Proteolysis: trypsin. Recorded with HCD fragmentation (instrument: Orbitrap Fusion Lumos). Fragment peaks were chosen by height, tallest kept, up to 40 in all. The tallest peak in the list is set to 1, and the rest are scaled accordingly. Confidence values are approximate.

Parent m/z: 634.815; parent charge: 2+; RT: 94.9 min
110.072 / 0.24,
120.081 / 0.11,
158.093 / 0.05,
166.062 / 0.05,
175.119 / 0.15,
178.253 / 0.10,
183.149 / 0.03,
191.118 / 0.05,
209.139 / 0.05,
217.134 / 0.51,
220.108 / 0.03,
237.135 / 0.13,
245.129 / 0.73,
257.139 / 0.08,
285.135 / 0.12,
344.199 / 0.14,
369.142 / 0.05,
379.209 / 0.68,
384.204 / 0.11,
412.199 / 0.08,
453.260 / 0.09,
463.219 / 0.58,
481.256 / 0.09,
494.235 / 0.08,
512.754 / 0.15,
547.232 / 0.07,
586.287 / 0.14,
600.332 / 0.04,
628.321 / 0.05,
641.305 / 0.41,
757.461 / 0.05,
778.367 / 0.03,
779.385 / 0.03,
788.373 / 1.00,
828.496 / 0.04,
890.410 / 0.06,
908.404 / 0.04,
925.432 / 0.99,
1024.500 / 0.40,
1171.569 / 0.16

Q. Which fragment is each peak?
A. 175.119 is y1 +R; 379.209 is y3 +GF; 494.235 is y4 +D; 641.305 is y5 +F; 788.373 is y6 +F; 925.432 is y7 +H; 463.219 is y7^2; 1024.500 is y8 +V; 512.754 is y8^2; 1171.569 is y9 +F; 586.287 is y9^2; 245.129 is b2 +PF; 344.199 is b3 +V; 481.256 is b4 +H; 628.321 is b5 +F; 158.093 is y1-NH3; 908.404 is y7-NH3; 217.134 is a2; 453.260 is a4; 600.332 is a5; 209.139 is int VH-CO; 237.135 is int VH; 257.139 is int HF-CO; 285.135 is int HF; 384.204 is int FVH; 547.232 is int HFFD; 110.072 is immonium H; 120.081 is immonium F

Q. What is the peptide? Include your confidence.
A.
  PFVHFFDGFR (confidence 0.99)